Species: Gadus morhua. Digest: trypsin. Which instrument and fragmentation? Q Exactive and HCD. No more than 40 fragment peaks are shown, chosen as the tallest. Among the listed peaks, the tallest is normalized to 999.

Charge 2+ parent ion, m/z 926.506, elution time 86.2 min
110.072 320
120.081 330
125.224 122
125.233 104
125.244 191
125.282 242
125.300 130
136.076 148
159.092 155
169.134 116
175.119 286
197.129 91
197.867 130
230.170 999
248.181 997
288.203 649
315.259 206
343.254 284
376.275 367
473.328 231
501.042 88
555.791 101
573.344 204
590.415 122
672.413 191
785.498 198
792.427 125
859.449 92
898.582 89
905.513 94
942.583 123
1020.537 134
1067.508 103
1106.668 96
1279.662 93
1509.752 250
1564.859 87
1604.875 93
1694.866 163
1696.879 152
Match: (tmt)-ITEVIISFQAWC(cam)R (confidence 99%)
Mods: a TMT 6/10/11-plex tag on the N-terminus and carbamidomethylation on C12 | Chemical formula: C82[13C]4H135N20[15N]O22S | Intensity explained: 39% | Protein's organism: Gadus morhua
Fragment ions: 120.081 is imm F | 159.092 is imm W | 175.119 is y1 | 230.170 is cleaved tag | 315.259 is a1 | 343.254 is b1 | 573.344 is b3 | 672.413 is b4 | 785.498 is b5 | 898.582 is b6 | 1067.508 is y8 | 1279.662 is y10 | 1509.752 is y12